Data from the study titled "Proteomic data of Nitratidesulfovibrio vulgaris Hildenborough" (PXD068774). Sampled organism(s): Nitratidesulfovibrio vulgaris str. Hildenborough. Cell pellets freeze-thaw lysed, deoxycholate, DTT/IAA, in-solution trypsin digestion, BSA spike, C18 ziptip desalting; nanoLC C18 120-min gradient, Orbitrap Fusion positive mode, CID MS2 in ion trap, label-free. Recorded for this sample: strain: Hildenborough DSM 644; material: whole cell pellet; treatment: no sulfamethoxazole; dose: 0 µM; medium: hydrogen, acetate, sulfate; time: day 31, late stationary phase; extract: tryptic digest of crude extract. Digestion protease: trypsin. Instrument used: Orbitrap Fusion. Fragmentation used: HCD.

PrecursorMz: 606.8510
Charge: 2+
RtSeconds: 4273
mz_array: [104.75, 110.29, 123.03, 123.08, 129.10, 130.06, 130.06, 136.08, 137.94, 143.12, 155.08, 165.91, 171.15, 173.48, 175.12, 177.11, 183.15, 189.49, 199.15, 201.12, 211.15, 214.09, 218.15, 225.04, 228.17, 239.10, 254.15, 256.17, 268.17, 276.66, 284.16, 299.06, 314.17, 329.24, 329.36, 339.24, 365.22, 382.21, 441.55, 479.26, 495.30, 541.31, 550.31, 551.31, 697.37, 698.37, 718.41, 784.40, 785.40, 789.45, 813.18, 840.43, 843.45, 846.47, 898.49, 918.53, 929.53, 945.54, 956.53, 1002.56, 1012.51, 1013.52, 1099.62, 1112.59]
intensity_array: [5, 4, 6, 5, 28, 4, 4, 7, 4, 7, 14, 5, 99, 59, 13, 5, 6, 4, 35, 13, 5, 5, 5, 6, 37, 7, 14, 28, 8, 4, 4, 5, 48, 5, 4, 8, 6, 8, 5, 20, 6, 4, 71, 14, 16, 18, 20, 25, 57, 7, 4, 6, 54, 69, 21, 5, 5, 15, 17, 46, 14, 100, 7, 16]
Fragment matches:
175.12	y1
183.15	a2
211.15	b2
254.15	int PGV
268.17	b3
382.21	int PGVGA
495.30	b6
541.31	y11-H2O++
550.31	y11++
718.41	y6
789.45	y7
846.47	y8
945.54	y9
1002.56	y10
1099.62	y11
Candidates, best first:
  LPGVGALTVTER, 99%
Theoretical neutral mass: 1211.6874 Da | Error: +0.0 ppm | Share of listed intensity explained: 25% | Bonds covered: 7 of 11 | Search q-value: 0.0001 | Protein: DNA-binding protein HU (hup-4, Q725K7) | Residues: 48-59 | Organism: Nitratidesulfovibrio vulgaris | Neutral mass: 1211.687 Da | Order not fixed by the main ion series: L7-E11